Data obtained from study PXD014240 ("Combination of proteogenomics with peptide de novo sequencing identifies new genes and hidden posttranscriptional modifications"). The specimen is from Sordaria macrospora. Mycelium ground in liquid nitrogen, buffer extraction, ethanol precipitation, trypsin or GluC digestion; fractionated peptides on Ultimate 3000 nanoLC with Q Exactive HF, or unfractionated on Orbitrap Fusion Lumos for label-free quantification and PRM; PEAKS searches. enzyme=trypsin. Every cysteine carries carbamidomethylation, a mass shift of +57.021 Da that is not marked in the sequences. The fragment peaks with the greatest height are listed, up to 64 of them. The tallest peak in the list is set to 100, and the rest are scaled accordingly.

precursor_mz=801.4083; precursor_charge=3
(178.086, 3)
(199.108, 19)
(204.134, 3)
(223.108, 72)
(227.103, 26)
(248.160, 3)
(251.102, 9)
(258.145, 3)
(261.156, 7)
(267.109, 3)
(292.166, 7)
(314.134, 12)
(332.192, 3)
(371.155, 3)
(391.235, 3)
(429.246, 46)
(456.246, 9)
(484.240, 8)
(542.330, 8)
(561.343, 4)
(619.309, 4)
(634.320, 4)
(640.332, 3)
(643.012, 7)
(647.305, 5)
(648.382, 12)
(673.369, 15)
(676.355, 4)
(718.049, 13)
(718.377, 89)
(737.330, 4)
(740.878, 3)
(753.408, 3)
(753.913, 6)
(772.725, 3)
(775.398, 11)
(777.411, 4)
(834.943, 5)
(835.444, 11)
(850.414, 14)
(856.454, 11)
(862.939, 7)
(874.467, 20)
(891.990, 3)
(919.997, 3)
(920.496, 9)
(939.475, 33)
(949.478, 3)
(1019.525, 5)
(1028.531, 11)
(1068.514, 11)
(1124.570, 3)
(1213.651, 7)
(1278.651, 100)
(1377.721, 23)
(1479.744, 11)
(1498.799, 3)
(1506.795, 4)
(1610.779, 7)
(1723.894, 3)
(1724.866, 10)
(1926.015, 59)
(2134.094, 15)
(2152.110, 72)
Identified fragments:
199.108: int(PE-CO)
204.134: y2
223.108: a2
227.103: int(PE)
251.102: b2
258.145: int(SGL)
261.156: y3
267.109: int(EH)
292.166: int(YK)
314.134: int(PES)
332.192: y4
371.155: int(PESG)
391.235: int(YKV)
429.246: y5
484.240: int(PESGL)
542.330: y6
647.305: int(PESGLY)
673.369: y7
737.330: int(PLEHEM)
753.408: y14 2+
834.943: y15 2+
919.997: y17 2+
939.475: y9
1019.525: y19-NH3 2+
1068.514: y10
1124.570: b10
1278.651: y12
1377.721: y13
1926.015: y18
2134.094: y20-H2O
2152.110: y20
Best match: SYPESGLYKVPLEHEMLPAGGK
Match probability: 99%
Other contenders: none found
Theoretical neutral mass: 2401.1988 Da | Precursor error: +1.8 ppm | Share of listed intensity explained: 65% | Bonds covered: 15 of 21 | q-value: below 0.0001 | Protein match: Uncharacterized protein (SMACR_08759, A0A8S8ZF92) | Position in protein: 107-128 | Organism: Sordaria macrospora | Observed mass: 2401.203 Da